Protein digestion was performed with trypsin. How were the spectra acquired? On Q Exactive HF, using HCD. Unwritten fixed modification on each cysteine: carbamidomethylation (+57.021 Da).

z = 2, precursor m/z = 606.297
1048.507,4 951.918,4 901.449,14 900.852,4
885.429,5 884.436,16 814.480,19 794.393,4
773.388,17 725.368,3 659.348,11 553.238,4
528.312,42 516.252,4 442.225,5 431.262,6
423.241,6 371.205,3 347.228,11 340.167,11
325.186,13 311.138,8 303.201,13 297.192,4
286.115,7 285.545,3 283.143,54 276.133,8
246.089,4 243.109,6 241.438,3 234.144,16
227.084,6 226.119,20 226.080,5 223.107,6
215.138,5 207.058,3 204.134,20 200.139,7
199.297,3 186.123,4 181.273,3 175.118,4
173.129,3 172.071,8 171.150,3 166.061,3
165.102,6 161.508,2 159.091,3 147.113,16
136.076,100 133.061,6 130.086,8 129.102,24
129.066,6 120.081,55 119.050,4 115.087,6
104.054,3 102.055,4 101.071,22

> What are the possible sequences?
1) YFQNMPQVGK - firm, 99%

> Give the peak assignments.
immonium Y 136.076; immonium F 120.081; a2 283.143; y5 528.312; y1-H2O 129.102; immonium Q 101.071; y2 204.134; internal PQ 226.119; y7 773.388; y8-NH3 884.436; y1 147.113; y8 901.449; y3 303.201; internal PQV 325.186; y6 659.348; y1-NH3 130.086; internal FQ 276.133; b2 311.138; y4 431.262; internal QN 243.109; y2-H2O 186.123; internal NM 246.089; y9-NH3++ 516.252; y9 1048.507; b4 553.238; immonium M 104.054

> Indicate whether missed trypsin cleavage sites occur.
The peptide contains none.

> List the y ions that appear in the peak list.
y1, y2, y3, y4, y5, y6, y7, y8 and y9.

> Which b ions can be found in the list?
b2 and b4.

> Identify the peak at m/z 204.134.
The ion y2 gives the peak at m/z 204.134; it corresponds to the last 2 residues (GK), charge 1+.